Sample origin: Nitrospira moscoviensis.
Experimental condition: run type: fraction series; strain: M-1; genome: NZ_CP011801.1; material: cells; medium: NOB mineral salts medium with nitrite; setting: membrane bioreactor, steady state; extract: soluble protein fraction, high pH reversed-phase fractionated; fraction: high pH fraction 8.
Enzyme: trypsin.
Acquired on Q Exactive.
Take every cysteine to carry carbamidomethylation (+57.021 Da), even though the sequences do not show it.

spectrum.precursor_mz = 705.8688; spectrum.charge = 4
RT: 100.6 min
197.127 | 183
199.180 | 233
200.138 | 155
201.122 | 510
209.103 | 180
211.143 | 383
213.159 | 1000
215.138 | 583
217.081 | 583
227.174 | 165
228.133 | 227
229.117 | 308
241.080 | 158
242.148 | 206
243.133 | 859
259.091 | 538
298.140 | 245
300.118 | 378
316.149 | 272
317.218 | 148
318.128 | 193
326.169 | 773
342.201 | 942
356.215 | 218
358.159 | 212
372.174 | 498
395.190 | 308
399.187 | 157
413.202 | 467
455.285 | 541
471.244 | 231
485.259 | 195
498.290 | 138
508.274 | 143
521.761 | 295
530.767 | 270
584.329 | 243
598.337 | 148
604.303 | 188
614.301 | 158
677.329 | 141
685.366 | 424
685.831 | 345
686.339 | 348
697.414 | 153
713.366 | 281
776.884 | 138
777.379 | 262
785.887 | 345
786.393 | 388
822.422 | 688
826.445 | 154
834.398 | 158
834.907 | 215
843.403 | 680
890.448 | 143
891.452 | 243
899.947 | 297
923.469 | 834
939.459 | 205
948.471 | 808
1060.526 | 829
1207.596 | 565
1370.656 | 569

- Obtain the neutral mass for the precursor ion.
  2819.446 Da [(m/z − 1.00728) × 4].

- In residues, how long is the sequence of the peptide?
  Residue count: 23.

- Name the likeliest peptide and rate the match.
  LVELIEEVPLDSIYFHTHSYFLR, probability 99%

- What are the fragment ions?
  197.127 (internal VP), 199.180 (internal LI-CO), 201.122 (internal SI), 211.143 (internal PL), 213.159 (b2), 215.138 (internal EL-CO), 227.174 (internal LI), 229.117 (internal VE), 241.080 (internal EE-H2O), 243.133 (internal EL), 259.091 (internal EE), 298.140 (internal LDS-H2O), 316.149 (internal LDS), 326.169 (internal EVP), 342.201 (b3), 356.215 (internal ELI), 358.159 (internal EEV), 372.174 (internal IEE), 413.202 (internal PLDS), 455.285 (b4), 471.244 (internal IEEV), 485.259 (internal ELIE), 521.761 (y8-H2O++), 530.767 (y8++), 598.337 (y4), 604.303 (y9++), 685.366 (y5), 685.831 (y10++), 697.414 (b6), 776.884 (y12-H2O++), 777.379 (y12-NH3++), 785.887 (y12++), 786.393 (y12++ isotope), 822.422 (y6), 826.445 (b7), 834.398 (y13-H2O++), 834.907 (y13-H2O++ isotope), 843.403 (y13++), 899.947 (y14++), 923.469 (y7), 939.459 (y15-H2O++), 948.471 (y15++), 1060.526 (y8), 1207.596 (y9), 1370.656 (y10)